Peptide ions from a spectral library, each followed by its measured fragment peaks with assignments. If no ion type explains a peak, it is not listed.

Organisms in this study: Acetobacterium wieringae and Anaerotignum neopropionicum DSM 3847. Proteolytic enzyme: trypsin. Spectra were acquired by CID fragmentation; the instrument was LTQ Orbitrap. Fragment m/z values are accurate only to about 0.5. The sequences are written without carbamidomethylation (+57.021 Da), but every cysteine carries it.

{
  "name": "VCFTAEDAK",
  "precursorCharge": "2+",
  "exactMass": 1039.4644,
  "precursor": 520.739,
  "mz": [218.28, 232.22, 243.01, 260.01, 316.18, 407.19, 462.18, 471.37, 511.79, 533.37, 634.37, 781.36, 805.21, 941.42],
  "rel": [6, 3, 9, 23, 2, 6, 6, 12, 21, 6, 20, 100, 2, 6],
  "ann": ["y2", "a2", "b2-NH3", "b2", "y3-NH3", "b3", "y4", "y8²⁺", "prec-H2O²⁺", "y5", "y6", "y7", "b7-H2O", "y8"]
}
Assignment confidence: very high

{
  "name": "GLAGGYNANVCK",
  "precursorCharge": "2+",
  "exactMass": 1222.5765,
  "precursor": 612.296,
  "mz": [271.21, 289.20, 299.16, 307.21, 328.18, 356.23, 406.18, 434.78, 491.89, 501.24, 519.22, 520.31, 527.21, 583.80, 591.45, 603.32, 616.34, 633.39, 686.41, 687.38, 704.18, 705.28, 868.41, 899.53, 900.45, 917.33, 925.40, 982.45, 1053.40, 1059.32, 1060.38, 1077.25, 1078.31],
  "rel": [3, 2, 3, 38, 5, 9, 12, 2, 6, 8, 17, 25, 100, 3, 22, 21, 3, 2, 4, 13, 7, 45, 27, 9, 28, 25, 27, 60, 23, 2, 8, 12, 1],
  "ann": ["a4", "y2-H2O", "b4", "y2", "a5", "b5", "y3", "y7²⁺", "y9²⁺", "b6-H2O", "b6", "y4", "y10²⁺", "y11²⁺", "y5", "prec-H2O²⁺", "b7-NH3", "b7", "b8-H2O", "b8-NH3 or y6-H2O", "b8", "y6", "y7", "b10-H2O", "b10-NH3", "b10", "y8", "y9", "y10", "b11-H2O", "b11-NH3", "b11", "b11 isotope"]
}
Assignment confidence: very high

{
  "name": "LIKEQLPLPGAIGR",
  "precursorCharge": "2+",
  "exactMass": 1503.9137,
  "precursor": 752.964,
  "mz": [345.30, 484.51, 485.40, 570.49, 612.42, 639.98, 707.50, 725.50, 780.54, 781.60, 893.50, 935.70, 1021.49, 1133.64, 1150.67],
  "rel": [2, 7, 2, 25, 4, 36, 7, 34, 100, 7, 18, 14, 13, 5, 18],
  "ann": ["y3", "b4", "b4 isotope", "y6", "b5", "y12²⁺", "b6-H2O", "b6", "y8", "y8 isotope", "y9", "b8", "y10", "y11-NH3", "y11"]
}
Assignment confidence: very high

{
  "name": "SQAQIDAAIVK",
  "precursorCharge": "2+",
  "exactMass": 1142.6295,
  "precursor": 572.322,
  "mz": [198.06, 199.08, 216.06, 246.30, 287.06, 359.34, 415.10, 430.39, 501.13, 510.30, 511.28, 562.94, 616.33, 643.17, 729.51, 857.40, 880.38, 928.58, 997.54],
  "rel": [3, 3, 16, 10, 17, 12, 7, 4, 10, 2, 7, 45, 32, 4, 36, 37, 6, 100, 14],
  "ann": ["b2-H2O", "b2-NH3", "b2", "y2", "b3", "y3", "b4", "y4", "y5", "b5-H2O", "b5-NH3", "prec-H2O²⁺", "y6", "b6", "y7", "y8", "b9-H2O", "y9", "b10"]
}
Assignment confidence: very high